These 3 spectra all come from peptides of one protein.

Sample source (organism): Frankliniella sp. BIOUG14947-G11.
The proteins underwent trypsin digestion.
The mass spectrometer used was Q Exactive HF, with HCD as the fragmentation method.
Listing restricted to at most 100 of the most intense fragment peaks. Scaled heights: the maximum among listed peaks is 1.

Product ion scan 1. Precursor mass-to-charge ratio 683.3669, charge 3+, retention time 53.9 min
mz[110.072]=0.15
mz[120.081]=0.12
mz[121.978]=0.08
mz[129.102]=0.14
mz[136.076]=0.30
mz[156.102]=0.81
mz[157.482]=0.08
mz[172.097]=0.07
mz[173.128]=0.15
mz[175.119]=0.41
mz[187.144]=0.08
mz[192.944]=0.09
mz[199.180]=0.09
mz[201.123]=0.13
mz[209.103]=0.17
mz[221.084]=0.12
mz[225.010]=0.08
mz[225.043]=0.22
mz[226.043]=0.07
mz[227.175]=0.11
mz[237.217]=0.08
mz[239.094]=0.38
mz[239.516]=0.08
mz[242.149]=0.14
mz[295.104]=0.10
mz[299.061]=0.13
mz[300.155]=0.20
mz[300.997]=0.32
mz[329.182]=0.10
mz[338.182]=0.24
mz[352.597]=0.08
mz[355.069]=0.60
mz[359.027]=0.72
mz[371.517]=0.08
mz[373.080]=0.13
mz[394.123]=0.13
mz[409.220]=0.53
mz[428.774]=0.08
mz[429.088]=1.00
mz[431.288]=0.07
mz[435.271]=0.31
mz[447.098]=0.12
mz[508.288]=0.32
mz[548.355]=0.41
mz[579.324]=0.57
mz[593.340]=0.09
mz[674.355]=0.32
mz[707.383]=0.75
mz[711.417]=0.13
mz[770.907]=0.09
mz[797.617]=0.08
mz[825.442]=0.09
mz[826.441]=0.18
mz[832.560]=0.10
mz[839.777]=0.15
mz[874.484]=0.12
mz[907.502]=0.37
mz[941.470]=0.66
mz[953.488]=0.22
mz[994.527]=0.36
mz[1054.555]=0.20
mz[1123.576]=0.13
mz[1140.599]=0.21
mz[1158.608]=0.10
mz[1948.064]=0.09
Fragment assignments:
H immonium	110.07
Y immonium	136.08
internal LS-CO	173.13
y1	175.12
internal LI-CO	199.18
internal LS	201.12
b2	209.10
internal LI	227.18
internal AVA	242.15
internal K(lac)Q	329.18
y2	338.18
internal YDD	394.12
y3	409.22
b4	435.27
y4	508.29
b5	548.36
y5	579.32
y6	707.38
b6	711.42
b13^2+	770.91
b7	826.44
y7	907.50
b8	941.47
y8	994.53
b9	1054.56
b10-H2O	1123.58
Rank 1: HALIIYDDLSK(lac)QAVAYR
Assignment confidence: high, 90%

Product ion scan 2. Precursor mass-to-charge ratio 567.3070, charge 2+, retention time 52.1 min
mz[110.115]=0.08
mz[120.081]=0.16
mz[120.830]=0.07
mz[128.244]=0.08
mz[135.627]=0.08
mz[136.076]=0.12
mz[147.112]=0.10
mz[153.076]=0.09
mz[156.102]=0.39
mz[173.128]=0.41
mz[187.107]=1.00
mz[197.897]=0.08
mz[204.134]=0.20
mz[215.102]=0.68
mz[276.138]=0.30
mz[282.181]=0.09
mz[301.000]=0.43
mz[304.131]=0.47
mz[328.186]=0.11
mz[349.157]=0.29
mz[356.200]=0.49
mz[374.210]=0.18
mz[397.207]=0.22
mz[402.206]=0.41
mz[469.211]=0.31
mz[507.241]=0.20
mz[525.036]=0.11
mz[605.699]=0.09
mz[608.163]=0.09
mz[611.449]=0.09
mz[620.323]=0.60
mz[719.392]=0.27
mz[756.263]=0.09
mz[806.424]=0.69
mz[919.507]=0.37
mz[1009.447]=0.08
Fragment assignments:
y1	147.11
a2	187.11
y2	204.13
b2	215.10
b3	328.19
b4-H2O	397.21
y5	507.24
y6	620.32
y7	719.39
y8	806.42
y9	919.51
Rank 1: DVLSVISTDGK
Assignment confidence: very high, 99%

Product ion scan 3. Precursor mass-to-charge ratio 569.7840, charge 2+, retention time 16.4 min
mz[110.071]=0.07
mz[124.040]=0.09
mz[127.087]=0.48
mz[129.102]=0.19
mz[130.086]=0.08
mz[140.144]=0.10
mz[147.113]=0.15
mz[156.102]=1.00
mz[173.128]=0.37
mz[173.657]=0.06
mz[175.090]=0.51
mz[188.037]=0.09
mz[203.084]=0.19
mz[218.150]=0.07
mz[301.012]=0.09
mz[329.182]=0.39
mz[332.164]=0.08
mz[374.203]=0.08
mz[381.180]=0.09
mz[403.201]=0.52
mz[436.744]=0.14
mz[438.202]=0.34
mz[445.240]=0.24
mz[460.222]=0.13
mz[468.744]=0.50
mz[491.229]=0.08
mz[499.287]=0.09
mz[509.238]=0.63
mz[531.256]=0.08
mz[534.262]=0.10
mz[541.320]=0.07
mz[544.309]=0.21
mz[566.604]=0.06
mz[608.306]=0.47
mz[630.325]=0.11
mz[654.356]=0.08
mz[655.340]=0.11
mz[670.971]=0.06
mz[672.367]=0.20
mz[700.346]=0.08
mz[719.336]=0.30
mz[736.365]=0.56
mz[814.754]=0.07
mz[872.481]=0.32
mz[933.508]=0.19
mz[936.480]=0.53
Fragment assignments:
y1-H2O	129.10
y1-NH3	130.09
y1	147.11
a2	175.09
b2	203.08
internal K(lac)Q	329.18
internal MK(lac)	332.16
y4-CH4SO	374.20
y3	381.18
b3	403.20
y8-CH4SO^2+	436.74
y4	438.20
y5-CH4SO	445.24
internal MK(lac)Q	460.22
y8^2+	468.74
y5-H2O	491.23
internal K(lac)QVA	499.29
y5	509.24
b4	531.26
y9^2+	534.26
y6-CH4SO	544.31
y6	608.31
b5	630.33
y7-CH4SO	672.37
y7-NH3	719.34
y7	736.37
y8-CH4SO	872.48
y8	936.48
Rank 1: AMK(lac)QVAGSM(ox)K
Assignment confidence: high, 90%

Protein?
ATP synthase subunit alpha (LOC113206634, A0A482JNV8, Frankliniella occidentalis).

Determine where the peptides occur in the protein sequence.
HALIIYDDLSKQAVAYR (304-320), AMKQVAGSMK (423-432), DVLSVISTDGK (519-529).

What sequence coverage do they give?
38 of 554 residues; coverage 7%.